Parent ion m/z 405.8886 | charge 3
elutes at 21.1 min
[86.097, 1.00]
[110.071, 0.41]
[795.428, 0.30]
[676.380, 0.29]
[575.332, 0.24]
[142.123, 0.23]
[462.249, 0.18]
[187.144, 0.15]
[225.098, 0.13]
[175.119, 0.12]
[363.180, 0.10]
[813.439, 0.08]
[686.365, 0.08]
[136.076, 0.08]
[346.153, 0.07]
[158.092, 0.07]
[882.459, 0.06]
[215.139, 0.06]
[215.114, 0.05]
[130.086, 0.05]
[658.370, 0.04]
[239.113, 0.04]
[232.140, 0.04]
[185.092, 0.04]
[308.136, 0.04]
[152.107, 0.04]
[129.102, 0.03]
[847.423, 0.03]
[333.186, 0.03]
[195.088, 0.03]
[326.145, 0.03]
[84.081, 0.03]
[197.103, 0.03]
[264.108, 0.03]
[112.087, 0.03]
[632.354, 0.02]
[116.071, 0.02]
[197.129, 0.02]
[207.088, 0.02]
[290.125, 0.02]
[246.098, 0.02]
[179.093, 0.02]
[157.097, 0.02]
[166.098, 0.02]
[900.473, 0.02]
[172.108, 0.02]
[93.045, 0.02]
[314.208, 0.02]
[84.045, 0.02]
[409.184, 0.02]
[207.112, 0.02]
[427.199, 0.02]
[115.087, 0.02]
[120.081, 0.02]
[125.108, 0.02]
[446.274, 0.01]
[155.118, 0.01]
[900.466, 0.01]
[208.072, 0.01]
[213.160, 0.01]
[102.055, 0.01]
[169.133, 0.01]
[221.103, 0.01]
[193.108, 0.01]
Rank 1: ITTSHTIVMGR
Confidence: 99%
Close rivals: none
Modifications: none | Calculated mass: 1214.6441 Da | Precursor error: -0.1 ppm | Bond coverage: 9 of 10 | Species: Priestia megaterium | Order taken from the database: I1-T2
Fragment matches:
175.119,y1
232.140,y2
363.180,y3
462.249,y4
575.332,y5
676.380,y6
813.439,y7
900.473,y8
215.139,b2
158.092,y1-NH3
215.114,y2-NH3
346.153,y3-NH3
658.370,y6-H2O
795.428,y7-H2O
882.459,y8-H2O
197.129,b2-H2O
187.144,a2
197.103,int(SH-CO)
207.088,int(SH-H2O)
213.160,int(IV)
221.103,int(HT-H2O)
225.098,int(SH)
239.113,int(HT)
308.136,int(TSH-H2O)
314.208,int(TIV)
326.145,int(TSH)
86.097,imm L/I
110.071,imm H
112.087,imm R-NH3

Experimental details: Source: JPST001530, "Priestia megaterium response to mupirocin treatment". The sample was taken from Priestia megaterium NBRC 15308 = ATCC 14581. Experimental condition: strain: NBRC 15308 (ATCC 14581). The digestion used trypsin. Run on Q Exactive.